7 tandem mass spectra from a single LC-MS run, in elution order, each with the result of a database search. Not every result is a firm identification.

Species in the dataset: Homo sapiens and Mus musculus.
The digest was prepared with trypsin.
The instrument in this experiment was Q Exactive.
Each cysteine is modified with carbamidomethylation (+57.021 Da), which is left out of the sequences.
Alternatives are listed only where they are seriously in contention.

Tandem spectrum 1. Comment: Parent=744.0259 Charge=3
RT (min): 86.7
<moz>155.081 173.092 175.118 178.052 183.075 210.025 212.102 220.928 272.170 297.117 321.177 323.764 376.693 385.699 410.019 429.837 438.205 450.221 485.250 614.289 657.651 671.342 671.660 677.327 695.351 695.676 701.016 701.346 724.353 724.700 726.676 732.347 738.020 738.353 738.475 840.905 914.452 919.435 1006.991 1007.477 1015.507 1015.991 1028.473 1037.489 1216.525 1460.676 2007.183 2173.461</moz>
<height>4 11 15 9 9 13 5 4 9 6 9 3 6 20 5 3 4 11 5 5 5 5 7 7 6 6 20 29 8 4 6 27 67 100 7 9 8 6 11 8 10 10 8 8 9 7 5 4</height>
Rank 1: EAGGAFGKREQAEEERYFR (confidence 0.90)
Peak identities:
173.092	a2
175.118	y1
183.075	b2-H2O
297.117	b4-H2O
321.177	y4(2+)
376.693	y5-H2O(2+)
385.699	y5(2+)
450.221	y6(2+)
485.250	y3
614.289	y9(2+)
677.327	y17(3+)
738.020	precursor-H2O(3+)
738.353	precursor-NH3(3+)
840.905	y13-NH3(2+)
914.452	y14-NH3(2+)
1006.991	y17-NH3(2+)
1015.507	y17(2+)
1028.473	y7
1460.676	b14

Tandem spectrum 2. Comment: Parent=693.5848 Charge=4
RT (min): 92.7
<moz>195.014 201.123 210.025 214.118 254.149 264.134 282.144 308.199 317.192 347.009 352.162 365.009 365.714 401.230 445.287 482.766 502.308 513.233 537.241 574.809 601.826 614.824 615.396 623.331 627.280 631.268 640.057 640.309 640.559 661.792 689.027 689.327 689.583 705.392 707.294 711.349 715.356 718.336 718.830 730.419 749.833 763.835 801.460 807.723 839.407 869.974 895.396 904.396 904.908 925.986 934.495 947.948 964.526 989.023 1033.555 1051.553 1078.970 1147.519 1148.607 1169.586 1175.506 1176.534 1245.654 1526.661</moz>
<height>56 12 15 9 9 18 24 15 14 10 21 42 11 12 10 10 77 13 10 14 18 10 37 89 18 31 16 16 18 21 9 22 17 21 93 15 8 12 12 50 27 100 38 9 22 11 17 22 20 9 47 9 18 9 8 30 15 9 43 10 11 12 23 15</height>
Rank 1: (+42.01)-ATHGQTCARPMCIPPSYADLGKAAR (confidence 0.99)
Peak identities:
264.134	int(PPS-H2O)
282.144	int(PPS)
308.199	y6(2+)
317.192	y3
352.162	b3
365.714	y7(2+)
401.230	y8(2+)
445.287	y4
482.766	y9(2+)
502.308	y5
513.233	b9(2+)
537.241	b5
574.809	y11(2+)
614.824	y12-NH3(2+)
615.396	y6
623.331	y12(2+)
627.280	b11(2+)
631.268	int(PPSYAD)
640.057	y23(4+)
640.309	y23(4+) 13C
640.559	y23(4+) 13C2
689.327	precursor-NH3(4+)
689.583	precursor-NH3(4+) 13C
707.294	b12(2+)
730.419	y7
763.835	b13(2+)
801.460	y8
895.396	b16-H2O(2+)
904.396	b16(2+)
964.526	y9
1033.555	y10-H2O
1051.553	y10
1078.970	b19(2+)
1148.607	y11
1245.654	y12
1526.661	b13

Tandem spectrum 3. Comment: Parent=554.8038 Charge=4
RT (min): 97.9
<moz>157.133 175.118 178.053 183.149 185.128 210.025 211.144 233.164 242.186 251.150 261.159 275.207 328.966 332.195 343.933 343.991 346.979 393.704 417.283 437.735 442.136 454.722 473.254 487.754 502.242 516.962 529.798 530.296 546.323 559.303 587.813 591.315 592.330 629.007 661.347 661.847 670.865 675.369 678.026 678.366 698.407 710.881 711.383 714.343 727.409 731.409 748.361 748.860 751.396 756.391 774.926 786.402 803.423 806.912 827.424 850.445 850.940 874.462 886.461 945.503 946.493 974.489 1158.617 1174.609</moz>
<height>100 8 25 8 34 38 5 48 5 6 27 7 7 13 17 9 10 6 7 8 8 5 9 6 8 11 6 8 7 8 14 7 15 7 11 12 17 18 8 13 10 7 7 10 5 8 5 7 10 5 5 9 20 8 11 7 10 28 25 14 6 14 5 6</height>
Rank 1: AIFLAAQKEADLAAQEEAAKK (confidence 0.99)
Peak identities:
157.133	a2
185.128	b2
233.164	int(IF-CO)
261.159	int(IF)
275.207	y2
332.195	b3
393.704	y7-NH3(2+)
417.283	y4
437.735	y8(2+)
473.254	y9(2+)
529.798	y10(2+)
546.323	y5
591.315	y17(3+)
629.007	y18(3+)
675.369	y6
678.026	y19(3+)
678.366	y19(3+) 13C
751.396	y14(2+)
786.402	y7-NH3
803.423	y7
806.912	y15-NH3(2+)
827.424	b16-NH3(2+)
850.940	y16(2+)
874.462	y8
886.461	y17(2+)
945.503	y9
1158.617	b11

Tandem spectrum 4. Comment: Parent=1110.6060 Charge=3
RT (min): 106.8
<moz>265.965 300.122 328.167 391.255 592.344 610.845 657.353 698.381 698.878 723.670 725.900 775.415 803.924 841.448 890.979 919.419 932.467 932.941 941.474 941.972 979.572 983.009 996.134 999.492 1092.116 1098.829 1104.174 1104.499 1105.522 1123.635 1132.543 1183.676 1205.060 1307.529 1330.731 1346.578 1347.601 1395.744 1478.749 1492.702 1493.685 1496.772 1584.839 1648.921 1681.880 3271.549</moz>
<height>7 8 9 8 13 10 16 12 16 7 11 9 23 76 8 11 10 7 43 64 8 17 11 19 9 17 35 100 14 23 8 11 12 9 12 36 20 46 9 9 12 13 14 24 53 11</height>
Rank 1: AAILETAPKEVPMVVVPPVGAKGNTPATGTTQGK (confidence 0.60)
Peak identities:
328.167	int(VPM)
610.845	b12(2+)
657.353	y14-H2O(2+)
725.900	b14(2+)
841.448	y18(2+)
890.979	y19(2+)
1123.635	b11
1132.543	y12
1330.731	y27(2+)
1584.839	y17
1648.921	b16
1681.880	y18

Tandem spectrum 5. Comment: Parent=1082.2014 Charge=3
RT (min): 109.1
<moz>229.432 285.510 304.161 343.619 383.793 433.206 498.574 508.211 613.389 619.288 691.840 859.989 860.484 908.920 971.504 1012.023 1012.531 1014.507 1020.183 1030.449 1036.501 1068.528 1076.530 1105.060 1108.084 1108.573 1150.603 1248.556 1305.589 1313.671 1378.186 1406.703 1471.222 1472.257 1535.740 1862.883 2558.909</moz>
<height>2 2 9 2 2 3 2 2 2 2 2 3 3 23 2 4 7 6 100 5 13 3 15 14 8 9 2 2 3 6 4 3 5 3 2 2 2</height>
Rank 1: ADFREPNAEVPRPIPHIGPDYIPTEEER (confidence 0.90)
Peak identities:
304.161	y2
433.206	y3
619.288	b5
691.840	b12(2+)
1020.183	y26(3+)
1030.449	b9
1036.501	y8
1076.530	precursor-NH3(3+)
1105.060	b20(2+)
1108.084	y19(2+)
1248.556	y10
1305.589	y11
1313.671	y23(2+)
1378.186	y24(2+)
1406.703	b25(2+)
1471.222	b26(2+)
1535.740	b27(2+)

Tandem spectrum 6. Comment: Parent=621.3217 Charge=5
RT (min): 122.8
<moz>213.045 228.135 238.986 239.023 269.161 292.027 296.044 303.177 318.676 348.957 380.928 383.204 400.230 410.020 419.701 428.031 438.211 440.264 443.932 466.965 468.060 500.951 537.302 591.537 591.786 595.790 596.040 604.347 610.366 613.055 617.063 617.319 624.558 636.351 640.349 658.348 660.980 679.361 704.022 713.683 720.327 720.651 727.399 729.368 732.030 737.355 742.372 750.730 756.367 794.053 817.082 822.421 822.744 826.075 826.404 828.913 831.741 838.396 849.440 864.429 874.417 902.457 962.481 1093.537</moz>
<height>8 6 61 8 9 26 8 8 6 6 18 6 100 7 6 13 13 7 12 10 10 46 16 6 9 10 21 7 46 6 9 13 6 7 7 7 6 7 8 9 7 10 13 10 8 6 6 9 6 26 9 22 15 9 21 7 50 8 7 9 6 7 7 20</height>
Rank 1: GKDHVVSDFSEHGSLKYLHENLPIPQR (confidence 0.90)
Peak identities:
303.177	y2
318.676	b6(2+)
383.204	y3-NH3
400.230	y3
419.701	b8(2+)
438.211	b4
610.366	y5
636.351	b6
794.053	b21(3+)
831.741	b22(3+)
838.396	b8

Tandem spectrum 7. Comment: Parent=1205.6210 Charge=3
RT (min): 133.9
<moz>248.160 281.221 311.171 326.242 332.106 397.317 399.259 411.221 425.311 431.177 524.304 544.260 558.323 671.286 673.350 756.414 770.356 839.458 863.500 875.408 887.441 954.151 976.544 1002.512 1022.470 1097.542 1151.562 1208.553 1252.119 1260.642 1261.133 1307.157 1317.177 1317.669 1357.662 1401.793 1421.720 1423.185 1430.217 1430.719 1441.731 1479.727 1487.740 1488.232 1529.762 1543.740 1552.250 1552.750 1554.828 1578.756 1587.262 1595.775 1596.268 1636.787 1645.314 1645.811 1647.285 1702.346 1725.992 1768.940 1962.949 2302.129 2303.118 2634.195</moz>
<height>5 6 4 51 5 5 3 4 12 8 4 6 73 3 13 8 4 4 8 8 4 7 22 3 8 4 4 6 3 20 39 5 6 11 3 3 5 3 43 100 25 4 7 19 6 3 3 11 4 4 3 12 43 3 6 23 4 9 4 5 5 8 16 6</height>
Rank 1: VLIVSEDPELPYMRPPLSKELWFSDDPNVTK (confidence 0.90)
Peak identities:
248.160	y2
311.171	int(PNV)
326.242	b3
332.106	int(SED)
397.317	a4
425.311	b4
431.177	int(VSED)
558.323	y5
673.350	y6
756.414	b7
770.356	y7-H2O
875.408	y8
1022.470	y9
1208.553	y10
1252.119	y21-NH3(2+)
1260.642	y21(2+)
1261.133	y21(2+) 13C
1317.177	y22(2+)
1317.669	y22(2+) 13C
1421.720	y24-NH3(2+)
1430.217	y24(2+)
1430.719	y24(2+) 13C
1487.740	y25(2+)
1488.232	y25(2+) 13C
1543.740	y26-NH3(2+)
1552.250	y26(2+)
1552.750	y26(2+) 13C
1578.756	y13
1587.262	y27-NH3(2+)
1595.775	y27(2+)
1596.268	y27(2+) 13C
1636.787	y28-NH3(2+)
1645.314	y28(2+)
1645.811	y28(2+) 13C